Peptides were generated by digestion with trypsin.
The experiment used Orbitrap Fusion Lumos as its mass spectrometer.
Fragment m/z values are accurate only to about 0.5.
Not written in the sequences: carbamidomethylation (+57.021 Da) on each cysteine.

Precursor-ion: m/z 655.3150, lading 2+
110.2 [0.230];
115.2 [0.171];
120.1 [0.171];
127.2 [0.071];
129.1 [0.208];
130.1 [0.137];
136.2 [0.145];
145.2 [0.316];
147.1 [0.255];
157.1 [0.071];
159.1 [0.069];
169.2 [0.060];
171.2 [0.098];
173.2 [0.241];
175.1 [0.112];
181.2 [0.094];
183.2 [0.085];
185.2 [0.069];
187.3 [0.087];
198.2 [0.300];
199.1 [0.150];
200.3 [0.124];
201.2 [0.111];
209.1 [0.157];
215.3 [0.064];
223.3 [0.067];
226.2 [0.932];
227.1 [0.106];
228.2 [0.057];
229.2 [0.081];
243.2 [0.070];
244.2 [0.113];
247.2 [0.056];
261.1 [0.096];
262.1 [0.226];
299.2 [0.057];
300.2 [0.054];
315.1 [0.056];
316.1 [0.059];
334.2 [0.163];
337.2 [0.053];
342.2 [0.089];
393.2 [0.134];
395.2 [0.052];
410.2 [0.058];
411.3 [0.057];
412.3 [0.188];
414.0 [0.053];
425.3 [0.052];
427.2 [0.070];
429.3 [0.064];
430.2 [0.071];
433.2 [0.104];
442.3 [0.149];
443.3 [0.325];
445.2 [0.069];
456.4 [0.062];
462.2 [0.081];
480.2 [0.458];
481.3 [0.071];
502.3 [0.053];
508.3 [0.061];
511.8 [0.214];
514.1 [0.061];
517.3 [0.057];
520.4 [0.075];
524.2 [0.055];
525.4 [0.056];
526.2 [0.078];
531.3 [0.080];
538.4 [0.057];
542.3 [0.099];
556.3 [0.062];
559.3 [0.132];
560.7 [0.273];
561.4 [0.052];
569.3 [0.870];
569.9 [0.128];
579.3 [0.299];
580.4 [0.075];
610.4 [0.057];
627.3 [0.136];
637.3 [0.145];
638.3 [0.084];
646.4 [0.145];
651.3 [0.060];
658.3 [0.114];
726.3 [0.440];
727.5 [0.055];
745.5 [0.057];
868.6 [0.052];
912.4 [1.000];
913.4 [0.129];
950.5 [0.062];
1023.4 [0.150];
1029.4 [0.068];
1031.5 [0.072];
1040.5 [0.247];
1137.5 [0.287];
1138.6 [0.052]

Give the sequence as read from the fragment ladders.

With a charge of 2+, the precursor at m/z 655.3150 amounts to 1308.615 Da as a neutral molecule.

Take water plus a proton (19.018) as the start and read the y series from the C-terminus:
y1 147.1: +128.1 = K/Q
y2 262.1: +115.0 = D
y3 393.2: +131.1 = M
y4 480.2: +87.0 = S
y5 579.3: +99.1 = V
y6 726.3: +147.0 = F
y7 912.4: +186.1 = W
y8 1040.5: +128.1 = K/Q
y9 1137.5: +97.0 = P
Going from the last y ion to the whole peptide (MH+): 172.1 = possibly A + T, or D + G

Putting the steps together: [172.1]P(K/Q)WFVSMD(K/Q). This is not a full sequence.

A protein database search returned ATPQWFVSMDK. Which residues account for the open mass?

Gap 172.1 -> AT (172.085)
Its calculated mass is 1308.617 Da, and the precursor gives 1308.615.

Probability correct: 99%
Ion assignments: 120.1 = Imm-F, 129.1 = y1-H2O+, 145.2 = a2+, 147.1 = y1+, 159.1 = Imm-W, 173.2 = b2+, 244.2 = y2-H2O+, 262.1 = y2+, 393.2 = y3+, 462.2 = y4-H2O+, 480.2 = y4+, 481.3 = y4+ isotope, 556.3 = a5+, 569.3 = y9++, 579.3 = y5+, 580.4 = y5+ isotope, 646.4 = prec-H2O++, 726.3 = y6+, 727.5 = y6+ isotope, 912.4 = y7+, 913.4 = y7+ isotope, 1023.4 = y8-NH3+, 1031.5 = b9-NH3+, 1040.5 = y8+, 1137.5 = y9+, 1138.6 = y9+ isotope